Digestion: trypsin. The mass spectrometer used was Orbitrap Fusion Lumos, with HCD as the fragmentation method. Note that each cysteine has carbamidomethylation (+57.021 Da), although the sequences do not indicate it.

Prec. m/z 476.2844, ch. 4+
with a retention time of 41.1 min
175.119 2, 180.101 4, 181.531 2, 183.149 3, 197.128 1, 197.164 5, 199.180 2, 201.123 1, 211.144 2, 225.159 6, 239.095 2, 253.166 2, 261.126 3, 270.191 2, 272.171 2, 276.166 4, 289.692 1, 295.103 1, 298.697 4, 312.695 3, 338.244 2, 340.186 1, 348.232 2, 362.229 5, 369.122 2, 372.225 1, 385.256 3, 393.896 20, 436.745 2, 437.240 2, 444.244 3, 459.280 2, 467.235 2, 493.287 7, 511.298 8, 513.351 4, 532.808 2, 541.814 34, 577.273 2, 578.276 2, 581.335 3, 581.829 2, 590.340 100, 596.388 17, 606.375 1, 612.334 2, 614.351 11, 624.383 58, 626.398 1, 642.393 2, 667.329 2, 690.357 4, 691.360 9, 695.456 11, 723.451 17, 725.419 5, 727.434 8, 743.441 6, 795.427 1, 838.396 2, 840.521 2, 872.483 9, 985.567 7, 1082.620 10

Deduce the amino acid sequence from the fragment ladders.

For precursor m/z 476.2844 and charge 4+: neutral mass 1901.108 Da.

y series, read from the C-terminus, beginning at water plus a proton (19.018):
y1 175.119: +156.101 = R
y2 272.171: +97.052 = P
y3 385.256: +113.085 = L/I
y4 513.351: +128.095 = K
y5 642.393: +129.042 = E
y6 743.441: +101.048 = T
y7 872.483: +129.042 = E
y8 985.567: +113.084 = L/I
y9 1082.620: +97.053 = P
From the last y ion up to MH+: 819.50 = a stretch that the mass alone does not identify

b ladder, read from the N-terminal end, beginning with a proton (1.007):
b2 270.191: +269.184 = perhaps L/I + R (order unknown)
b? 511.298: +241.107 = a stretch that the mass alone does not identify
b? 624.383: +113.085 = L/I
b? 723.451: +99.068 = V

The complement of y 1082.620 lies 97.05 from b 723.451: P

Partial sequence: [269.184 Da][241.107 Da]LVPPLETEKLPR. Any L could be I.

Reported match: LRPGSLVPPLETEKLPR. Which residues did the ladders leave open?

LR weighs 269.185, for the gap of 269.184.
PGS weighs 241.106, for the gap of 241.107.
The whole peptide comes to 1901.110 Da, against 1901.108 measured.

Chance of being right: 99%
Fragment assignments:
| m/z | ion |
|---|---|
| 175.119 | y1 |
| 183.149 | int PL-CO |
| 197.128 | int VP |
| 201.123 | int SL |
| 211.144 | int PL |
| 253.166 | b2-NH3 |
| 270.191 | b2 |
| 272.171 | y2 |
| 312.695 | b6 2+ |
| 340.186 | int PLE |
| 362.229 | b7 2+ |
| 372.225 | y6 2+ |
| 385.256 | y3 |
| 393.896 | y10 3+ |
| 436.745 | y7 2+ |
| 437.240 | int PPLE |
| 459.280 | b9 2+ |
| 493.287 | y8 2+ |
| 511.298 | b5 |
| 513.351 | y4 |
| 532.808 | y9-H2O 2+ |
| 541.814 | y9 2+ |
| 581.335 | y10-H2O 2+ |
| 581.829 | y10-NH3 2+ |
| 590.340 | y10 2+ |
| 596.388 | a6 |
| 606.375 | b6-H2O |
| 624.383 | b6 |
| 642.393 | y5 |
| 667.329 | int PPLETE |
| 695.456 | a7 |
| 723.451 | b7 |
| 743.441 | y6 |
| 872.483 | y7 |
| 985.567 | y8 |
| 1082.620 | y9 |